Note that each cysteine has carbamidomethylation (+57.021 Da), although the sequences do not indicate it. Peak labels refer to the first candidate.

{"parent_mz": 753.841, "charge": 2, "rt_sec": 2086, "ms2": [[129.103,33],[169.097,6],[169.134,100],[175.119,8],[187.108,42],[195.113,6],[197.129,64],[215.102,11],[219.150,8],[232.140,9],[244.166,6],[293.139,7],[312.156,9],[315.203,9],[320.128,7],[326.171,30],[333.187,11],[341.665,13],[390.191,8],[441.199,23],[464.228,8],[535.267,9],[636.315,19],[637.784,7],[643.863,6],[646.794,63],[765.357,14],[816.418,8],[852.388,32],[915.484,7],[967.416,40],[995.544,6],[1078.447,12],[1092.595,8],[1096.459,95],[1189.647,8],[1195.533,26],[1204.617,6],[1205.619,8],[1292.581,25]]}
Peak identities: int VP-CO (169.134); y1 (175.119); a2 (187.108); int VP (197.129); b2 (215.102); y2 (232.140); b3 (312.156); int PVE (326.171); y3 (333.187); int PVED (441.199); y4 (464.228); y5 (535.267); y6 (636.315); y12-H2O++ (637.784); y12++ (646.794); y7 (765.357); y8 (852.388); y9 (967.416); y10-H2O (1078.447); y10 (1096.459); y11 (1195.533); y12 (1292.581)
Proposed sequence: DVPVEDSETAMTGR
P(correct): 0.99
Mods: none; Formula: C60H99N17O26S; Monoisotopic mass: 1505.6668 Da; Cleavages seen: 12 of 13; Source protein: DnaJ domain protein (MXAN_3349, Q1D726); Position in protein: 143-156; Precursor neutral mass: 1505.667 Da

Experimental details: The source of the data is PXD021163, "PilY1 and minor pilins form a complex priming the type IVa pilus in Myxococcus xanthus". Taxonomy: Myxococcus xanthus DK 1622. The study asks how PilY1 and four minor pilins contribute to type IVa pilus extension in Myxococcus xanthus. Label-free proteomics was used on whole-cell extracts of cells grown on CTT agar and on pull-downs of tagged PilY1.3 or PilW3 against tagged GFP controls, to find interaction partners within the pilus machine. Sample details: strain: DK1622 derivative. The sample was digested using trypsin. Mass spectrometer: Q Exactive.